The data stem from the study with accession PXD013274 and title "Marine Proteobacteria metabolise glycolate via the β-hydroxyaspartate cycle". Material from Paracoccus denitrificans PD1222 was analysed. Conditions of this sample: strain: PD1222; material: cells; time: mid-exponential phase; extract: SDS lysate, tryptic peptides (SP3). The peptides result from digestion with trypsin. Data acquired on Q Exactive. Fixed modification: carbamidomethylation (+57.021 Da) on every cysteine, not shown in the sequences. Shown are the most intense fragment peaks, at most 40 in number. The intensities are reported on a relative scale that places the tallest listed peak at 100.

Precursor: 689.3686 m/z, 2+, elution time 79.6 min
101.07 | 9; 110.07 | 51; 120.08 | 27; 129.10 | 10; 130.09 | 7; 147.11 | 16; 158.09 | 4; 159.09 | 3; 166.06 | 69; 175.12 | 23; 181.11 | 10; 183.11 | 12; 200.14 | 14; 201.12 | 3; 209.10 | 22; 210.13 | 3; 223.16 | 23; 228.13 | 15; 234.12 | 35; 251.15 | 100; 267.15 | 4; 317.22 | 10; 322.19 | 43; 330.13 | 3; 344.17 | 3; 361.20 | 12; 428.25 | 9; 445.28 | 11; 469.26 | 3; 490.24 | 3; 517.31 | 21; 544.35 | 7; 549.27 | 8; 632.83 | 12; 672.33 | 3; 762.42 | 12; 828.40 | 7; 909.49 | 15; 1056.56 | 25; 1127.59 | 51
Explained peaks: y1 +K = 147.11; y3 +GI = 317.22; y4 +Q = 445.28; y5 +V = 544.35; y7 +SM = 762.42; y8 +F = 909.49; y9 +F = 1056.56; y10 +A = 1127.59; y11²⁺ +H = 632.83; b2 +IH = 251.15; b3 +A = 322.19; b4 +F = 469.26; y1-H2O = 129.10; y1-NH3 = 130.09; y4-NH3 = 428.25; a2 = 223.16; int. HA-CO = 181.11; int. VQ-CO = 200.14; int. HA = 209.10; int. VQ = 228.13; Imm-Q = 101.07; Imm-H = 110.07; Imm-F = 120.08
Suggested sequence: IHAFFSMVQGIK
P(correct): 99%
Mods: none
Molecular formula: C65H100N16O15S
Precursor error: -3.5 ppm
Intensity explained: 70%
Bonds covered: 9 of 11
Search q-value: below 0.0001
Observed mass: 1376.723 Da